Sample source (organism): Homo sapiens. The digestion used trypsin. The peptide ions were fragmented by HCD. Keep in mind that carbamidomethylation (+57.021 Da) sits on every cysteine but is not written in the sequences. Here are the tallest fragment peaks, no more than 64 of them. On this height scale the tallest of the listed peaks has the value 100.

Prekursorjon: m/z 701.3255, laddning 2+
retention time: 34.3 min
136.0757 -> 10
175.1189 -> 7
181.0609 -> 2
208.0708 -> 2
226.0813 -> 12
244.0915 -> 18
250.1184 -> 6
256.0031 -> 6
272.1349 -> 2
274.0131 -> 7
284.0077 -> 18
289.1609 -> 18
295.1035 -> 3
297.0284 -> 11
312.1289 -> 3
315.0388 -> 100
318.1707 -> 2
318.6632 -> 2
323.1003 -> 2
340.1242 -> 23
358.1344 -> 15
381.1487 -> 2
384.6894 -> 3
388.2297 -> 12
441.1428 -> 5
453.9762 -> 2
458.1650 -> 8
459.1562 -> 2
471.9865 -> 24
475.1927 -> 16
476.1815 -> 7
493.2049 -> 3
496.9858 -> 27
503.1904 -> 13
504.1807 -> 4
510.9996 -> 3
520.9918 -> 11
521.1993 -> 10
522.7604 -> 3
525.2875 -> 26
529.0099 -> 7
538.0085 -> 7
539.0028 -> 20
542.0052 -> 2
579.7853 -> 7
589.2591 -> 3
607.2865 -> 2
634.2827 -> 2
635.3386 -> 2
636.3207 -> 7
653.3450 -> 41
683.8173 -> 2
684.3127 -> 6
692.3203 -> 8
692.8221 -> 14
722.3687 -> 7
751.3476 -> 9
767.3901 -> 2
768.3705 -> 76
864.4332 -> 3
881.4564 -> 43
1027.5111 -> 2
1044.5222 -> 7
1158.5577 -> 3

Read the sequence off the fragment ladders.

At charge 2+, a precursor m/z of 701.3255 gives a neutral mass of 1400.636 Da.

Take water plus a proton (19.018) as the start and read the y series from the C-terminus:
y1 175.1189: +156.1011 = R
y2 289.1609: +114.0420 = N
y3 388.2297: +99.0688 = V
y4 525.2875: +137.0578 = H
y5 653.3450: +128.0575 = Q
y6 768.3705: +115.0255 = perhaps D
y7 881.4564: +113.0859 = L/I
y8 1044.5222: +163.0658 = Y
y9 1158.5577: +114.0355 = N
Step from the final y ion to the whole peptide (MH+): 243.09 = a gap consistent with D + Q, or E + N, or G + W

b ladder as read from the N-terminus, with a proton (1.007) as the base:
b2 244.0915: +243.0842 = a gap consistent with D + Q, or E + N, or G + W
b3 358.1344: +114.0429 = N
b4 521.1993: +163.0649 = Y
b5 634.2827: +113.0834 = L/I

These singly charged ions give only part of the sequence: [243.0842 Da]NYL[115.0255 Da]QHVNR. Read L as L or I.

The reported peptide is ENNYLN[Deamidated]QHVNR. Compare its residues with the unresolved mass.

Gap 243.0842 -> EN (243.086)
Gap 115.0255 -> N[Deamidated] (115.027)
Whole peptide: calculated 1400.643 Da, measured 1400.636.

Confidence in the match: confident
Fragment annotation: 136.0757 imm(Y); 175.1189 y1+; 226.0813 b2-H2O+; 244.0915 b2+; 272.1349 y2-NH3+; 289.1609 y2+; 318.6632 y5-NH3++; 340.1242 b3-H2O+; 358.1344 b3+; 381.1487 int. N[Deamidated]QH; 384.6894 y6++; 388.2297 y3+; 493.2049 a4+; 503.1904 b4-H2O+; 521.1993 b4+; 522.7604 y8++; 525.2875 y4+; 579.7853 y9++; 634.2827 b5+; 636.3207 y5-NH3+; 653.3450 y5+; 692.3203 parent-H2O++; 692.8221 parent-NH3++; 751.3476 y6-NH3+; 768.3705 y6+; 864.4332 y7-NH3+; 881.4564 y7+; 1044.5222 y8+; 1158.5577 y9+